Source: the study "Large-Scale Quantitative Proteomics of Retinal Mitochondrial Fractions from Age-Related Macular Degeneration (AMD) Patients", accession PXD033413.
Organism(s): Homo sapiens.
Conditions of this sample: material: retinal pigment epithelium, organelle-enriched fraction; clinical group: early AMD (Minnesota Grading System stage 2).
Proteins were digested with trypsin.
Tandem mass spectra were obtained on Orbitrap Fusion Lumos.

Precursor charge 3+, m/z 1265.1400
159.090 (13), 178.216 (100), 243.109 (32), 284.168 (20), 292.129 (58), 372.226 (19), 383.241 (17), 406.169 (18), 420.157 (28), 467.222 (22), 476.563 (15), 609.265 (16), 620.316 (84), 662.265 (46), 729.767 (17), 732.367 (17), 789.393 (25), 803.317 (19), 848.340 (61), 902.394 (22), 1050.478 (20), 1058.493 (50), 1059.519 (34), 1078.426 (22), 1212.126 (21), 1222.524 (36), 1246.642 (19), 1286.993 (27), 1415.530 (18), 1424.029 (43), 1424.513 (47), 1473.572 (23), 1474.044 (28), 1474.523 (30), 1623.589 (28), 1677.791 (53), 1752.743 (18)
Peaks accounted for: 284.168 y2 +HK | 383.241 y3 +V | 732.367 y6 +PHD | 789.393 y7 +G | 1222.524 y11 | 1078.426 y19 2+ | 1424.029 y25 2+ | 1473.572 y26 2+ +V | 1623.589 y28 2+ +NW | 420.157 b3 +C(+39.99)IY | 662.265 b5 +QN | 848.340 b6 +W | 406.169 internal-YQN | 159.090 immonium W
Proposed sequence: C(+39.99)IYQNWVC(+57.02)DGEDDC(+57.02)KDNGDEDGC(+57.02)ESGPHDVHK
Confidence: tentative
Not ruled out: none
Precursor neutral mass: 3792.398 Da